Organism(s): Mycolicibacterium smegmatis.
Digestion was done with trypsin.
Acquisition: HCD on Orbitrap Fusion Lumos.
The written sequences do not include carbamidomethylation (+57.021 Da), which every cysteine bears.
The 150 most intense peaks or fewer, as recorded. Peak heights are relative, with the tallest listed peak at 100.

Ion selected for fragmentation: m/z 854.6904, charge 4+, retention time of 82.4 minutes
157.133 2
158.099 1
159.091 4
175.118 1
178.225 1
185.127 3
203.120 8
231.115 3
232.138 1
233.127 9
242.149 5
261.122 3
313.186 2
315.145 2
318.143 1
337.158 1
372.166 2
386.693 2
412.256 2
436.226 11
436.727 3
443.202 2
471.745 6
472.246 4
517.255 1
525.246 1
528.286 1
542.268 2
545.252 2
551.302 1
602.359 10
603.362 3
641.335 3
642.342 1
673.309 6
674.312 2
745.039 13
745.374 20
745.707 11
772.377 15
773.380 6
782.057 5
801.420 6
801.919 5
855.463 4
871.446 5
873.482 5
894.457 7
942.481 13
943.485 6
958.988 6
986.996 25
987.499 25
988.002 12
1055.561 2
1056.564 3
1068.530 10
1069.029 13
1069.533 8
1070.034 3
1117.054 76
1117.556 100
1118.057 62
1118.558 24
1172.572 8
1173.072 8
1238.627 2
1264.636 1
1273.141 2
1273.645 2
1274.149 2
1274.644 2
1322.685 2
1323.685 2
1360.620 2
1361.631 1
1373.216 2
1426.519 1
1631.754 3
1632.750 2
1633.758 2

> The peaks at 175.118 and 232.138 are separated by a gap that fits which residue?
Observed difference: 57.020. Matching residue: glycine (G). Residue mass: 57.021.

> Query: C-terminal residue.
The residue is arginine (R).

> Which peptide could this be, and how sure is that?
MVAGWQVVALQPYGGAWLNSWLDRDLGISGR
Chance of being right: 99%

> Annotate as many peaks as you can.
157.133 = internal AL-CO; 159.091 = Imm-W; 175.118 = y1; 185.127 = internal AL; 203.120 = a2; 231.115 = b2; 232.138 = y2; 233.127 = internal PY-CO; 242.149 = internal LQ; 261.122 = internal PY; 313.186 = internal ALQ; 315.145 = internal WQ; 318.143 = internal PYG; 372.166 = internal GWQ; 412.256 = internal VALQ; 443.202 = internal AGWQ; 517.255 = a5; 545.252 = b5; 551.302 = y10++; 602.359 = y6; 603.362 = y6 iso1; 673.309 = b6; 674.312 = b6 iso1; 745.039 = y20+++; 745.374 = y20+++ iso1; 745.707 = y20+++ iso2; 772.377 = b7; 773.380 = b7 iso1; 801.420 = y14++; 801.919 = y14++ iso1; 871.446 = b8; 873.482 = y8; 894.457 = y15++; 942.481 = b9; 943.485 = b9 iso1; 986.996 = y18++; 987.499 = y18++ iso1; 988.002 = y18++ iso2; 1055.561 = b10; 1056.564 = b10 iso1; 1068.530 = y19++; 1069.029 = y19++ iso1; 1069.533 = y19++ iso2; 1070.034 = y19++ iso3; 1117.054 = y20++; 1117.556 = y20++ iso1; 1118.057 = y20++ iso2; 1118.558 = y20++ iso3; 1172.572 = y21-NH3++; 1173.072 = y21-NH3++ iso1; 1264.636 = y23-NH3++; 1273.141 = y23++; 1273.645 = y23++ iso1; 1274.149 = y23++ iso2; 1274.644 = y23++ iso3; 1322.685 = y24++

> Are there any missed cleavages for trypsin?
Yes, 1; the enzyme did not cut after R24.

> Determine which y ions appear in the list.
y1, y2, y6, y8, y10, y14, y15, y18, y19, y20, y23 and y24.